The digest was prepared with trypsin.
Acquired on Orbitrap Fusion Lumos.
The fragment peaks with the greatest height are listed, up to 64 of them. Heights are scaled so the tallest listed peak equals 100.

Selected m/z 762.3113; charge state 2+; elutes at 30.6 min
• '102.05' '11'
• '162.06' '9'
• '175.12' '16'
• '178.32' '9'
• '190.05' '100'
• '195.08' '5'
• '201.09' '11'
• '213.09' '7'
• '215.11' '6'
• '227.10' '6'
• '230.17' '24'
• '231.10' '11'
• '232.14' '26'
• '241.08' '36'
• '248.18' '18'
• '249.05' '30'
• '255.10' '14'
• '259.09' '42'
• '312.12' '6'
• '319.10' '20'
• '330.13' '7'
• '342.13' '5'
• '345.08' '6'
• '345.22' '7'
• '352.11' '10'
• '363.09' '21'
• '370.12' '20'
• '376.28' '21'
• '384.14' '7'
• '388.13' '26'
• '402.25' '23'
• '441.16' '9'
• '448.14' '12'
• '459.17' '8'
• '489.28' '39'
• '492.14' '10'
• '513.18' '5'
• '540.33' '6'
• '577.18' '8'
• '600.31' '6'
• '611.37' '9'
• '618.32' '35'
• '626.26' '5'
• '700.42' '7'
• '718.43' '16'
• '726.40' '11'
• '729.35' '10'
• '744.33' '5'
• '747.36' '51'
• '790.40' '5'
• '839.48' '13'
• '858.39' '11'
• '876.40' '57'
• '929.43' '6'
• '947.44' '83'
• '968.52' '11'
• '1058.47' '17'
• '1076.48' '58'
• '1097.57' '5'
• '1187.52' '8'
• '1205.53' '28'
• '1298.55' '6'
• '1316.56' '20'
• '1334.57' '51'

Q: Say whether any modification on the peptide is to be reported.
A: Yes, list acetylation on the N-terminus and oxidation on M1.

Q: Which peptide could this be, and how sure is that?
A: {"[Acetyl]-M[Oxidation]EEEAEEESGLGR": "99%"}

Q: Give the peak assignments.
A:
mz,ion
190.05,b1
947.44,y9
1076.48,y10
876.40,y8
1334.57,y12
747.36,y7
259.09,internal-EE
489.28,y5
241.08,internal-EE-18
618.32,y6
1205.53,y11
232.14,y2
388.13,internal-EEE
402.25,y4
370.12,internal-EEE-18
1316.56,y12-18
319.10,b2
1058.47,y10-18
175.12,y1
255.10,b2-64
448.14,b3
231.10,internal-EE-28
102.05,imm(E)
858.39,y8-18
201.09,internal-EA
729.35,y7-18
162.06,a1
459.17,internal-EEEA
1187.52,y11-18
577.18,b4
330.13,internal-EEA
345.22,y3
384.14,b3-64
215.11,y2-17
600.31,y6-18
312.12,internal-EEA-18
929.43,y9-18
513.18,b4-64

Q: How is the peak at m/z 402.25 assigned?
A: What appears at m/z 402.25 is y4, namely the last 4 residues (GLGR), charge 1+.